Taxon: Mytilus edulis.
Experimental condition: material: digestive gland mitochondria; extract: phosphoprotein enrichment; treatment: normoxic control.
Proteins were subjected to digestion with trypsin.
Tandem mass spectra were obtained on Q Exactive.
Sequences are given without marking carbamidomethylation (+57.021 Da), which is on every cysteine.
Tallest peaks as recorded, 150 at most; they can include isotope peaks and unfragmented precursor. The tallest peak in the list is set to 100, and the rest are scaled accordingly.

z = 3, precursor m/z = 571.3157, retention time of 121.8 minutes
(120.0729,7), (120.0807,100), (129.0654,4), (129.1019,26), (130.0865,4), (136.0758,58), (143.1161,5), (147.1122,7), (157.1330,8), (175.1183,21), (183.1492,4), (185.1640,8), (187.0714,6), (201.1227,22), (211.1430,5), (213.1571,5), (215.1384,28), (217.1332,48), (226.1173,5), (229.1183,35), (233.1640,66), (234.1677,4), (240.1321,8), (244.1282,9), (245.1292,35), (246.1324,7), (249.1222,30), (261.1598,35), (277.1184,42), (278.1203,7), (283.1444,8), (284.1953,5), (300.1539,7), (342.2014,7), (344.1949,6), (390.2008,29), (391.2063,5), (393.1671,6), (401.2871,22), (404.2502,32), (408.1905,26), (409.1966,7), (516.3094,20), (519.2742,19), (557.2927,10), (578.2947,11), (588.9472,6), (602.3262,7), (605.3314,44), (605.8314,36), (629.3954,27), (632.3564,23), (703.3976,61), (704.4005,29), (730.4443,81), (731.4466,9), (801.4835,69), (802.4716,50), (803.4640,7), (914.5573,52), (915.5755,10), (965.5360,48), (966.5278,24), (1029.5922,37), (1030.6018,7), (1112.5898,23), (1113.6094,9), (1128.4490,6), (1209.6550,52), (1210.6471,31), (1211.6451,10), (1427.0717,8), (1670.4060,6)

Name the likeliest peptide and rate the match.
IFEIPFYVAIDKEK
Confidence: 99%

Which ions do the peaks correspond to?
147.1122,y(1)
404.2502,y(3)
519.2742,y(4)
632.3564,y(5)
703.3976,y(6)
802.4716,y(7)
965.5360,y(8)
1112.5898,y(9)
1209.6550,y(10)
605.3314,y(10)++
261.1598,b(2)
390.2008,b(3)
129.1019,y(1)-H2O
130.0865,y(1)-NH3
233.1640,a(2)
183.1492,internal IP-CO
201.1227,internal ID-CO
211.1430,internal IP
217.1332,internal PF-CO
229.1183,internal ID
244.1282,internal DK
245.1292,internal PF
249.1222,internal FE-CO
277.1184,internal FE
284.1953,internal VAI
300.1539,internal AID
408.1905,internal PFY
578.2947,internal PFYVA
120.0807,immonium F
136.0758,immonium Y
234.1677,a(2) iso1
246.1324,internal PF iso1
278.1203,internal FE iso1
391.2063,b(3) iso1
409.1966,internal PFY iso1
605.8314,y(10)++ iso1
704.4005,y(6) iso1

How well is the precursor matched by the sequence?
Computed m/z 571.3150, giving +1.2 ppm error.

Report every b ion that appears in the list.
b2 and b3.